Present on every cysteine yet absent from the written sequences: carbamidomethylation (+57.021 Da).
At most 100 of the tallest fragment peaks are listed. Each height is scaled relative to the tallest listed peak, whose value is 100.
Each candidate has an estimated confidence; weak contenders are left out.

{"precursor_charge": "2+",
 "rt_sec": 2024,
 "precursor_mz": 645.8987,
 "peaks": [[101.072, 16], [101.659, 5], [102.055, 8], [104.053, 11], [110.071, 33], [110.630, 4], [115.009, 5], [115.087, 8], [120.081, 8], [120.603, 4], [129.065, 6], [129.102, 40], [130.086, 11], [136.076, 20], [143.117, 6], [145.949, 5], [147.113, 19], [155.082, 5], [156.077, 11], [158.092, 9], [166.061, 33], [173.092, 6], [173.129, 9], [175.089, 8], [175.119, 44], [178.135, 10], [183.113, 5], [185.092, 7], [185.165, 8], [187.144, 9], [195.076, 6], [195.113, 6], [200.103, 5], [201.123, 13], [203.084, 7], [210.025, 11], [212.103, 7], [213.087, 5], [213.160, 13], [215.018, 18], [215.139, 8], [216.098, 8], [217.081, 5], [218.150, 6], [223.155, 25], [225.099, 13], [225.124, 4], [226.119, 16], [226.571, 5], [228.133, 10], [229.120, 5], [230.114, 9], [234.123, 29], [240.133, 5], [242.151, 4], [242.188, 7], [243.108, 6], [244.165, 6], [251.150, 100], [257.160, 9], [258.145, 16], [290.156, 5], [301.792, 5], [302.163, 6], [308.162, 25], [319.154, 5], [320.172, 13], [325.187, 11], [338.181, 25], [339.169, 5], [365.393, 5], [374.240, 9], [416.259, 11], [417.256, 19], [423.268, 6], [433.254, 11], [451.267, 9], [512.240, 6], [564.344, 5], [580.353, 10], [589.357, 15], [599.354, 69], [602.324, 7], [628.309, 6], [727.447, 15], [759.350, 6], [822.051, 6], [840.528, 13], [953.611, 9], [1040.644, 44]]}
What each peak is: 147.11 y1+, 374.24 y3+, 599.35 y5+, 727.45 y6+, 840.53 y7+, 953.61 y8+, 1040.64 y9+, 589.36 y10++, 251.15 b2+, 338.18 b3+, 451.27 b4+, 564.34 b5+, 129.10 y1-H2O+, 130.09 y1-NH3+, 257.16 y2-H2O+, 258.15 y2-NH3+, 580.35 y10-H2O++, 320.17 b3-H2O+, 433.25 b4-H2O+, 223.16 a2+, 423.27 a4+, 325.19 int. PQV, 101.07 immonium Q, 110.07 immonium H
Best match: LHSILKPQVQK
Estimated probability: 0.99
Elemental formula: C59H103N17O15; Share of listed intensity explained: 47%; Bond coverage: 8 of 10; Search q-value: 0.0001; From protein: Synaptojanin-1 (Synj1, Q8CHC4); Protein's organism: Mus musculus; Neutral mass: 1289.783 Da

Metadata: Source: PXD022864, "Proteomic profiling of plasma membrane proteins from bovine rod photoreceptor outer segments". The study's record names Bos taurus and Mus musculus. Sample details: material: retina serial section; section number: 3. The protease here was trypsin. Instrument = Q Exactive HF; fragmentation = HCD.